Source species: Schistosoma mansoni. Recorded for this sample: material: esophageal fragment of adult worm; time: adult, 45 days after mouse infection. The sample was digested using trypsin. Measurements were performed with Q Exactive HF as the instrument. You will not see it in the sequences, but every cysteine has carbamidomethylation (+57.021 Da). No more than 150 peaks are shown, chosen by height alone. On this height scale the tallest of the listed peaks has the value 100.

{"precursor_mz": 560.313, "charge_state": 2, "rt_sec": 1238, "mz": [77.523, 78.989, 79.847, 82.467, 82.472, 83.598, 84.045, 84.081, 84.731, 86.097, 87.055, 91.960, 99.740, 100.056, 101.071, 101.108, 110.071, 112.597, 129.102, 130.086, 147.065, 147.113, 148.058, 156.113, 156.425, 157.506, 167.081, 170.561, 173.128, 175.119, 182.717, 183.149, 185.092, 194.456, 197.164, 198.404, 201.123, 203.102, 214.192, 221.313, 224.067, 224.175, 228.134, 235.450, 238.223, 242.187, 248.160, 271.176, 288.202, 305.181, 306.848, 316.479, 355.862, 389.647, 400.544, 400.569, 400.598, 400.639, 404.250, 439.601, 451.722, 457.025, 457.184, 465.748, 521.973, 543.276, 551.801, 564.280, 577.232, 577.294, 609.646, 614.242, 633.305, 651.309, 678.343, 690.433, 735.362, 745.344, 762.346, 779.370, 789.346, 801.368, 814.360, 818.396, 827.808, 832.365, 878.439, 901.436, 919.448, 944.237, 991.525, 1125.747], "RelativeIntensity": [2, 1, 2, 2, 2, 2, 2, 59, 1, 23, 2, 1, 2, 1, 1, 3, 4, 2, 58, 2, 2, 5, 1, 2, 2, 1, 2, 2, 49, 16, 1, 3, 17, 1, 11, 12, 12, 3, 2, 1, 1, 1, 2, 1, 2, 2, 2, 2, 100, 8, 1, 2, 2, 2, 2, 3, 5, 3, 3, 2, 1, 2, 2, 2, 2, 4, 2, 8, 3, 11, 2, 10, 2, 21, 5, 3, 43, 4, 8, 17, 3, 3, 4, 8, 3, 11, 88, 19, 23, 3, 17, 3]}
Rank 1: KIVQSCVGTK
ID confidence: high, 99%
Other candidates: none
Chemical formula: C47H86N14O15S; Theoretical neutral mass: 1118.6118 Da; Backbone bonds with an ion: 9 of 9; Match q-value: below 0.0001; Taxon: Schistosoma mansoni; Stretches of unproven order: none
Peak assignments: 147.113 y1, 248.160 y2, 305.181 y3, 404.250 y4, 564.280 y5, 651.309 y6, 779.370 y7, 878.439 y8, 991.525 y9, 242.187 b2, 129.102 y1-H2O, 130.086 y1-NH3, 633.305 y6-H2O, 762.346 y7-NH3, 224.175 b2-H2O, 101.108 a1, 214.192 a2, 551.801 prec-NH3++, 84.045 immonium Q-NH3, 84.081 immonium K-NH3, 86.097 immonium L/I, 101.071 immonium Q